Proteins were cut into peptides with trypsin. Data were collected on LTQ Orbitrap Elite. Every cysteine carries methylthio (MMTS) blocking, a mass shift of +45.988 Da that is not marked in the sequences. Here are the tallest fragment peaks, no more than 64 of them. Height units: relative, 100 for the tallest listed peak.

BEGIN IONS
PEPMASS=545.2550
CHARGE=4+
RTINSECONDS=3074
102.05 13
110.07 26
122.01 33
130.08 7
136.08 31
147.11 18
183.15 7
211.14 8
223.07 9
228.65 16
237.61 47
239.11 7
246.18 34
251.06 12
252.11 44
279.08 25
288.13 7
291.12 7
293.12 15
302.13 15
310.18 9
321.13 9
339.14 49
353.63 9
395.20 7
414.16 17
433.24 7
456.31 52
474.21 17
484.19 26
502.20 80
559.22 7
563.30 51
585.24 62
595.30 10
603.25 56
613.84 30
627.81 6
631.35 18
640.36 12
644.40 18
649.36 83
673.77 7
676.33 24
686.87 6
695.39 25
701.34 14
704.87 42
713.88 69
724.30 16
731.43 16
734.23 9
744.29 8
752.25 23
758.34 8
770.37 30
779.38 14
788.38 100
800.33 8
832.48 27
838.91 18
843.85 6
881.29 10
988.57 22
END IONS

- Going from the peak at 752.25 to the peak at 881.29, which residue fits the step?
  gap=129.04; residue=glutamate (E); residue mass=129.04

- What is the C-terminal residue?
  K, lysine.

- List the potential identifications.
  HNSYTCEATHK(fo)TSTSPIVK
Estimated probability: 90%

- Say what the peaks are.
    147.11 y1
  246.18 y2
  644.40 y6
  731.43 y7
  832.48 y8
  988.57 y9
  613.84 y11²⁺
  649.36 y12²⁺
  433.24 y12³⁺
  713.88 y13²⁺
  788.38 y14²⁺
  838.91 y15²⁺
  252.11 b2
  339.14 b3
  502.20 b4
  603.25 b5
  302.13 b5²⁺
  752.25 b6
  881.29 b7
  673.77 b11²⁺
  724.30 b12²⁺
  640.36 y12-H2O²⁺
  704.87 y13-H2O²⁺
  779.38 y14-H2O²⁺
  321.13 b3-H2O
  484.19 b4-H2O
  585.24 b5-H2O
  293.12 b5-H2O²⁺
  734.23 b6-H2O
  474.21 a4
  183.15 int(PI-CO)
  211.14 int(PI)
  239.11 int(TH)
  395.20 int(THK(fo))
  102.05 immonium E
  110.07 immonium H
  136.08 immonium Y